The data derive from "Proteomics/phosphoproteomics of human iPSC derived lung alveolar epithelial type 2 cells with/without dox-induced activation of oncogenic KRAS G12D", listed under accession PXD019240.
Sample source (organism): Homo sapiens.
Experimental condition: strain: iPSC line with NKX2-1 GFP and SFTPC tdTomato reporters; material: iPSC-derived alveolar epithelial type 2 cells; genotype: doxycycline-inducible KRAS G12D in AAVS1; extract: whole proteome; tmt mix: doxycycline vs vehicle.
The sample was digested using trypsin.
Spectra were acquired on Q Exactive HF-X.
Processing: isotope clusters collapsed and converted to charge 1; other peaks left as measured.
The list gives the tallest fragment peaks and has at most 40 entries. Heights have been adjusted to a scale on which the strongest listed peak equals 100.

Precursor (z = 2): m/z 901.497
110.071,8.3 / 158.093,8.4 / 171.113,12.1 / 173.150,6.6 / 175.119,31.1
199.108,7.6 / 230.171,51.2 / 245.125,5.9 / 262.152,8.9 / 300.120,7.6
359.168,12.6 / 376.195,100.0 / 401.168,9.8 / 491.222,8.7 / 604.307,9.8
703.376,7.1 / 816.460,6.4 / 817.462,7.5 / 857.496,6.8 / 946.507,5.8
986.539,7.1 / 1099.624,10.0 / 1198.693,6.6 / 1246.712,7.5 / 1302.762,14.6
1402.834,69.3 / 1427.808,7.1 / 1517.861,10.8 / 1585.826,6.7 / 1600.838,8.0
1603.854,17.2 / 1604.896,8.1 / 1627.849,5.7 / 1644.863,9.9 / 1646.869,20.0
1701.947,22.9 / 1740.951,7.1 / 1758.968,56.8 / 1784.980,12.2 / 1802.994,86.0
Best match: TPSDVK(tmt)ELVLDNSR
Match confidence: 99%
Modifications: a TMT 6/10/11-plex tag on K6
Calculated mass: 1800.9784 Da
Cleavages seen: 11 of 13
Protein match: Acidic leucine-rich nuclear phosphoprotein 32 family member A (ANP32A, P39687)
Protein positions: 15-28
Organism: Homo sapiens
Observed mass: 1800.979 Da
Residues whose order the peaks leave open: T1-P2, S3-D4
Fragment matches:
110.071,8.3 = ? / 158.093,8.4 = y1-NH3 / 171.113,12.1 = a2 / 173.150,6.6 = ? / 175.119,31.1 = y1
199.108,7.6 = b2 / 230.171,51.2 = cleaved tag / 245.125,5.9 = y2-NH3 / 262.152,8.9 = y2 / 300.120,7.6 = internal PSD
359.168,12.6 = y3-NH3 / 376.195,100.0 = y3 / 401.168,9.8 = b4 / 491.222,8.7 = y4 / 604.307,9.8 = y5
703.376,7.1 = y6 / 816.460,6.4 = y7 / 817.462,7.5 = ? / 857.496,6.8 = b6 / 946.507,5.8 = ?
986.539,7.1 = b7 / 1099.624,10.0 = b8 / 1198.693,6.6 = b9 / 1246.712,7.5 = ? / 1302.762,14.6 = y9
1402.834,69.3 = ? / 1427.808,7.1 = ? / 1517.861,10.8 = ? / 1585.826,6.7 = ? / 1600.838,8.0 = ?
1603.854,17.2 = ? / 1604.896,8.1 = ? / 1627.849,5.7 = ? / 1644.863,9.9 = ? / 1646.869,20.0 = ?
1701.947,22.9 = ? / 1740.951,7.1 = ? / 1758.968,56.8 = ? / 1784.980,12.2 = ? / 1802.994,86.0 = ?